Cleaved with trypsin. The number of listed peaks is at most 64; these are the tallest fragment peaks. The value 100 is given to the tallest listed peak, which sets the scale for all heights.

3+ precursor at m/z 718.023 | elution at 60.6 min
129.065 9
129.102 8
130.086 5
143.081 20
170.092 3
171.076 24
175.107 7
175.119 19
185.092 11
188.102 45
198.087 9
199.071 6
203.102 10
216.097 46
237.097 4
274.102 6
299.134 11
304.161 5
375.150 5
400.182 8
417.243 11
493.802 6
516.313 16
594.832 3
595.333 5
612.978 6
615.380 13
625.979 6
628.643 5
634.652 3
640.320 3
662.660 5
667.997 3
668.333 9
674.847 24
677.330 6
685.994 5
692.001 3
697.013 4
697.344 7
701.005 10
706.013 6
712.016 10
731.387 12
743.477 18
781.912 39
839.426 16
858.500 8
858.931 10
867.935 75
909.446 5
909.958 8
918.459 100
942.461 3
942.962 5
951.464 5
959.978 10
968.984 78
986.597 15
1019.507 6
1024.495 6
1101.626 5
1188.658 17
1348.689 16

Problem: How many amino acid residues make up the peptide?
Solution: Peptide length = 19 residues.

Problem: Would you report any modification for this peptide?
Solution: The answer is yes: carbamidomethylation on C9.

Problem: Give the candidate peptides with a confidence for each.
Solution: NTTTGDTLC(+57.02)SDKDKVVLER
Estimated probability: 99%
Other possibilities: none

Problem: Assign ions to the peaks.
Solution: 175.107 (TT-CO internal), 175.119 (y1), 185.092 (TT-H2O internal), 188.102 (a2), 198.087 (b2-H2O), 199.071 (b2-NH3), 203.102 (TT internal), 216.097 (b2), 274.102 (TGD internal), 299.134 (b3-H2O), 304.161 (y2), 375.150 (TTGD internal), 400.182 (b4-H2O), 417.243 (y3), 493.802 (y8(2+)), 516.313 (y4), 594.832 (y10(2+)), 615.380 (y5), 674.847 (y11(2+)), 712.016 (precursor-H2O(3+)), 731.387 (y12(2+)), 743.477 (y6), 781.912 (y13(2+)), 839.426 (y14(2+)), 858.500 (y7), 858.931 (y15-H2O(2+)), 867.935 (y15(2+)), 909.446 (y16-H2O(2+)), 918.459 (y16(2+)), 959.978 (y17-H2O(2+)), 968.984 (y17(2+)), 986.597 (y8), 1019.507 (y18(2+)), 1101.626 (y9), 1188.658 (y10), 1348.689 (y11)

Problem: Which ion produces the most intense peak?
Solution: Ion y16(2+) is the peak at m/z 918.459: the last 16 residues (TGDTLCSDKDKVVLER), charge 2+.

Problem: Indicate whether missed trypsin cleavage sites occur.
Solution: Yes: after K12 and K14 (2 in all).

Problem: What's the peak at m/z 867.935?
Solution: m/z 867.935, ion y15(2+), the last 15 residues (GDTLCSDKDKVVLER), charge 2+.